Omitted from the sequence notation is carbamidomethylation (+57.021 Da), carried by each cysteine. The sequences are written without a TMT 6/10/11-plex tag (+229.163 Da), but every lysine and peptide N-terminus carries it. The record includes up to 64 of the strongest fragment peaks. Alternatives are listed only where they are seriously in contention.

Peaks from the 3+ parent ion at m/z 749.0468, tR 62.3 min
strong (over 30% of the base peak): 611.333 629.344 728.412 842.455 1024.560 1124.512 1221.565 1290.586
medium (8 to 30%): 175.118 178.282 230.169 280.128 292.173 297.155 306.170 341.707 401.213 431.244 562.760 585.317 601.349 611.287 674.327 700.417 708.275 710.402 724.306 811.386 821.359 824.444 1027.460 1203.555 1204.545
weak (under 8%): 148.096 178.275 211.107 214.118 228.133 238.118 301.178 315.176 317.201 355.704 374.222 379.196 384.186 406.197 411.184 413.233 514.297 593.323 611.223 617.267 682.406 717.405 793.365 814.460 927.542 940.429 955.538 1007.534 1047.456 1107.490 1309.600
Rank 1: no peptide assigned

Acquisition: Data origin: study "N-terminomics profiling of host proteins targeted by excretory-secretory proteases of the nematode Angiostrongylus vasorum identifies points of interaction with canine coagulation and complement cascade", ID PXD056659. The study's record names Canis lupus familiaris and Angiostrongylus vasorum. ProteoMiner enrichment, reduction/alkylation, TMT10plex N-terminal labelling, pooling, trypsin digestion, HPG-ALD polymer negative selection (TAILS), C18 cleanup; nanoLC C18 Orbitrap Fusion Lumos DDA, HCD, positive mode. Sample conditions: material: serum; health: healthy; tmt channels: Angiostrongylus vasorum ESP-treated and PBS control, 5 dogs each; extract: post-polymer N-terminal peptides (TAILS). For digestion, trypsin was used. The instrument in this experiment was Orbitrap Fusion Lumos; ions were fragmented by HCD.